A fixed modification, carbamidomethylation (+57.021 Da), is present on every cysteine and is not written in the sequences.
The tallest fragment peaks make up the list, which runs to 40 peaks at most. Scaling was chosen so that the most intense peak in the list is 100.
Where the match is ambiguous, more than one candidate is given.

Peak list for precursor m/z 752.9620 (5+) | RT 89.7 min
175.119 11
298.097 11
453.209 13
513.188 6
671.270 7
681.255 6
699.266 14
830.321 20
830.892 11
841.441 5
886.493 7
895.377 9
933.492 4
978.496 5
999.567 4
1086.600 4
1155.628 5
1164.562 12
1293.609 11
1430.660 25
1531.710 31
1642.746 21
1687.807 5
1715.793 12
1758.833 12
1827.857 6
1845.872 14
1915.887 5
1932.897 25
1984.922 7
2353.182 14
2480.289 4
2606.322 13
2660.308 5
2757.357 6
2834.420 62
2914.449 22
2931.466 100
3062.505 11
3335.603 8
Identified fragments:
m/z 175.119: y1 +R
m/z 453.209: y3 +YD
m/z 895.377: y7
m/z 1164.562: y9 +LR
m/z 1293.609: y10 +E
m/z 1430.660: y11 +H
m/z 1531.710: y12 +T
m/z 1758.833: y14 +VQ
m/z 1845.872: y15 +S
m/z 1932.897: y16 +S
m/z 2353.182: y20
m/z 2606.322: y22 +PR
m/z 2834.420: y24 +PM
m/z 2931.466: y25 +P
m/z 3062.505: y26 +M
m/z 3335.603: y28 +SW
m/z 298.097: b2 +HC
m/z 513.188: b4 +QS
m/z 699.266: b5 +W
m/z 1715.793: b14
m/z 1915.887: b16 +IS
m/z 1642.746: y13-NH3
m/z 1827.857: y15-H2O
m/z 2914.449: y25-NH3
m/z 681.255: b5-H2O
m/z 1984.922: b17-H2O
m/z 671.270: a5
m/z 1687.807: a14
Plausible peptides:
#1 HCQSWMPPMPRPPLISSVQTHELRPTEDYDR (99%)
Modifications: only the fixed ones; Matched intensity: 86%; Precursor neutral mass: 3759.774 Da; Residues whose order the peaks leave open: H1-C2, P8-M9, P10-R11, P12-L14, V18-Q19, L23-R24, P25-D28, Y29-D30

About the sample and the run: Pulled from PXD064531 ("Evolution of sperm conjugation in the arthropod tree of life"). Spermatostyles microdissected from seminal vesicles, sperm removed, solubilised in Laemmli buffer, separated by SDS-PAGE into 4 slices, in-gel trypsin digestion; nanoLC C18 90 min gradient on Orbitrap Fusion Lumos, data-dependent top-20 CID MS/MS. Recorded for this sample: organism: Cuerna striata; material: spermatostyles (pooled from several males); extract: SDS-PAGE gel slice, in-gel tryptic digest; fraction: gel slice 4. Proteins were cut into peptides with trypsin. MS/MS acquired on Orbitrap Fusion Lumos.